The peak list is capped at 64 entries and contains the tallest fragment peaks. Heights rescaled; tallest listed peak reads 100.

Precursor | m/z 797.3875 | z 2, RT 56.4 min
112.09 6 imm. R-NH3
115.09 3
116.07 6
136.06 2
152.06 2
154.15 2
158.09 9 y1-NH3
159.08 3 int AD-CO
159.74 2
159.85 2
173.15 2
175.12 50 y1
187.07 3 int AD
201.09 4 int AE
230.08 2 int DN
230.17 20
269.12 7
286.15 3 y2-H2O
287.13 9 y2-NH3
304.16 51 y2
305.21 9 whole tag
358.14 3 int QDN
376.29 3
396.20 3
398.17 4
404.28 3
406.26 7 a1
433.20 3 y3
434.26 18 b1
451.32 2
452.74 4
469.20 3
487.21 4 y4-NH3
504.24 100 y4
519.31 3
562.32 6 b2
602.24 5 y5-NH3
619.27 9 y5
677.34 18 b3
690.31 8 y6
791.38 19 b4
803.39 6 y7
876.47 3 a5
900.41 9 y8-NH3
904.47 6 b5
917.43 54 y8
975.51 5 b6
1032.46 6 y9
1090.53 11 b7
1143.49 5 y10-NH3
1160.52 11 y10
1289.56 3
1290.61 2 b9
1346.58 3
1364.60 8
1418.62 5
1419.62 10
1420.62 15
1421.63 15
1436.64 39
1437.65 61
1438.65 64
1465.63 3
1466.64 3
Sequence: (+304.21)-EQDNLADAEER
ID confidence: very strong, 99%
Mods: a TMTpro tag on the N-terminus | Theoretical neutral mass: 1592.7603 Da | Precursor mass error: +0.1 ppm | Intensity explained: 61% | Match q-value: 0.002 | Observed mass: 1592.760 Da | Specificity: one end was not made by the enzyme

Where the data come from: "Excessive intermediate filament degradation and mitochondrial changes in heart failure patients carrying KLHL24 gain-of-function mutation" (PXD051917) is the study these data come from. The sample is from Homo sapiens. Cleavage enzyme: trypsin. Instrument: Orbitrap Exploris 480; fragmentation: HCD.